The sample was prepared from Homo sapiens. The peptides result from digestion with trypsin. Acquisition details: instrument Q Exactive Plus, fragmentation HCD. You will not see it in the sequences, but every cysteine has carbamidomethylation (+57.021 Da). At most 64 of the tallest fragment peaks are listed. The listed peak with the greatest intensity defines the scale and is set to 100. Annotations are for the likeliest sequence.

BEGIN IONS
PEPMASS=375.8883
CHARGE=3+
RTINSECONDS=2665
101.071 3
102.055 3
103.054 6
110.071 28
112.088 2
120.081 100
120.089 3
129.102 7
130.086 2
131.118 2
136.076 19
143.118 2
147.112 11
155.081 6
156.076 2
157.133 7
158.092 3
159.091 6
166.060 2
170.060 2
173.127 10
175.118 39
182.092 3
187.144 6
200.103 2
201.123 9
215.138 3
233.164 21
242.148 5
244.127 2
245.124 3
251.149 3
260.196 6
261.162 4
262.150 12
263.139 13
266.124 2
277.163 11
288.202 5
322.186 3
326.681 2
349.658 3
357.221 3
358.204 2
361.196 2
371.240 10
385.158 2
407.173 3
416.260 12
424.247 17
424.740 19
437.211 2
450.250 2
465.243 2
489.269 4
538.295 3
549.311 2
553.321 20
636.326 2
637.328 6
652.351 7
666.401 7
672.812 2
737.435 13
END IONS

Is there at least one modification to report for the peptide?
No.

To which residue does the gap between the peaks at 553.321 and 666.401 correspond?
The two peaks differ by 113.080; this matches leucine or isoleucine (L/I), residue mass 113.084.

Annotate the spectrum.
- 101.071: imm. Q
- 110.071: imm. H
- 112.088: imm. R-NH3
- 120.081: imm. F
- 158.092: y1-NH3+
- 175.118: y1+
- 200.103: int(QA)
- 233.164: a2+
- 242.148: int(LQ)
- 251.149: int(IH)
- 261.162: b2+
- 266.124: int(HQ)
- 277.163: y4++
- 288.202: y2+
- 322.186: int(AIH)
- 416.260: y3+
- 424.740: y7-NH3++
- 553.321: y4+
- 666.401: y5+
- 737.435: y6+

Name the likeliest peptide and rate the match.
1) FLQAIHQLR	99%

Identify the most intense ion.
Peak at m/z 120.081, assigned imm. F: the immonium ion of phenylalanine.